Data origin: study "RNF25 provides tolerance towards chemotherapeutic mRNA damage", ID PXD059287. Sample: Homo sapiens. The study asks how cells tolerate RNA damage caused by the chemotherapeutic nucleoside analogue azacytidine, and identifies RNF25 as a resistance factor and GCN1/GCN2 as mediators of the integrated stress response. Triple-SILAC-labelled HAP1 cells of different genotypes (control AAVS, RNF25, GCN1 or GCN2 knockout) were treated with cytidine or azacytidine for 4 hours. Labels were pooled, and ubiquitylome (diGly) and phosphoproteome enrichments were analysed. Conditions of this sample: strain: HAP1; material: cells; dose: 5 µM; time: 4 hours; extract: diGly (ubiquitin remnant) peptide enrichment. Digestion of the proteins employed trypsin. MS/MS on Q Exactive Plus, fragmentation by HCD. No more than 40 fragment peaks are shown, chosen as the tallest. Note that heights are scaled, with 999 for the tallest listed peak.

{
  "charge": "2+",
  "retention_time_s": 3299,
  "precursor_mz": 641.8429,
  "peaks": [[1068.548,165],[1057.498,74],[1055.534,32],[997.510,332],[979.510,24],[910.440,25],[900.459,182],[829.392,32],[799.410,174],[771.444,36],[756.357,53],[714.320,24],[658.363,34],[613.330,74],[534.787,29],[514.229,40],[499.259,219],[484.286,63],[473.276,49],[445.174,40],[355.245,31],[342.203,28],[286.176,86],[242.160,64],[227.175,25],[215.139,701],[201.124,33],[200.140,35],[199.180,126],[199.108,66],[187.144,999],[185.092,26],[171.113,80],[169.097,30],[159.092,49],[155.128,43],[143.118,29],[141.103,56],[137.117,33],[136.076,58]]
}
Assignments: 155.128 is y1+, 242.160 is y2+, 355.245 is y3+, 613.330 is y5+, 900.459 is y7+, 997.510 is y8+, 499.259 is y8++, 1068.548 is y9+, 215.139 is b2+, 286.176 is b3+, 799.410 is b7+, 137.117 is y1-H2O+, 979.510 is y8-H2O+, 910.440 is b8-H2O+, 187.144 is a2+, 141.103 is int. AP-CO, 169.097 is int. AP, 171.113 is int. PT-CO, 199.108 is int. PT, 201.124 is int. LS, 445.174 is int. WEE, 514.229 is int. PTWE, 756.357 is int. PTWEEL, 159.092 is imm. W
ID: TLAPTWEELSK[+8.0142]
Estimated probability: 99%
Also possible: none in contention
Modifications: a heavy SILAC label on K11; Elemental formula: C52[13C]6H91N11[15N]2O19; Calculated mass: 1281.6696 Da; Mass error: +1.3 ppm; Cleavages seen: 8 of 10